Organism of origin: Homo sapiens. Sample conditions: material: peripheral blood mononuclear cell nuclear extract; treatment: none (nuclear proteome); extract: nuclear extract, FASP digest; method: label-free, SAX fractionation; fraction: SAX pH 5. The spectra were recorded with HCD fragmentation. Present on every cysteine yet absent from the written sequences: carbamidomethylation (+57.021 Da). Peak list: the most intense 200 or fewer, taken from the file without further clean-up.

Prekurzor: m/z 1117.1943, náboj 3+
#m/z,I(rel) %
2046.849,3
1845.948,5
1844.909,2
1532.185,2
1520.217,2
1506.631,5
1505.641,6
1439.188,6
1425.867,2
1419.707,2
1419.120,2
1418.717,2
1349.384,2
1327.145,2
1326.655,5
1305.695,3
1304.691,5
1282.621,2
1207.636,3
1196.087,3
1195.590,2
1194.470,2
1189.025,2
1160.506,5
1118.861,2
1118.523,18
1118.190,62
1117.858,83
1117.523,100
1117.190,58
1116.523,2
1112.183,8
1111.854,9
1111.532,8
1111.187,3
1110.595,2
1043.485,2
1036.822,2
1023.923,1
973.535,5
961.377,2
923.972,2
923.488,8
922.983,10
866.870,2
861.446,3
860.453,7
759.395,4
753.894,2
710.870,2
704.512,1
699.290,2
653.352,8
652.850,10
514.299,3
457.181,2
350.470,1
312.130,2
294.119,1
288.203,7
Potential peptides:
1. SHSYSHSSSSLSEEPELSGGPPHITSSAPELR [strong]
PTMs: none
Elemental formula: C141H217N41O54
Calculated mass: 3348.5495 Da
Precursor mass error: +3.5 ppm
Intensity explained: 80%
Bonds covered: 15 of 31
Species: Homo sapiens
Stretches of unproven order: S1-S3, Y4-H6, S10-L11, S12-E14, P15-S18, S26-A28, P29-E30, L31-R32
Fragment assignments: 288.203 is y2; 294.119 is b3-H2O; 312.130 is b3; 457.181 is b4-H2O; 514.299 is y4; 652.850 is y12^2+; 653.352 is y12^2+ isotope; 699.290 is b6; 759.395 is y7; 860.453 is y8; 922.983 is y18^2+; 923.488 is y18^2+ isotope; 973.535 is y9; 1110.595 is y10; 1111.187 is prec-H2O^3+; 1111.532 is prec-NH3^3+; 1117.190 is prec^3+; 1117.523 is prec^3+ isotope; 1117.858 is prec^3+ 2nd isotope; 1118.190 is prec^3+ 3rd isotope; 1160.506 is b11; 1189.025 is b23^2+; 1195.590 is y23^2+; 1196.087 is y23^2+ isotope; 1207.636 is y11; 1282.621 is y25^2+; 1304.691 is y12; 1305.695 is y12 isotope; 1418.717 is y14; 1505.641 is b14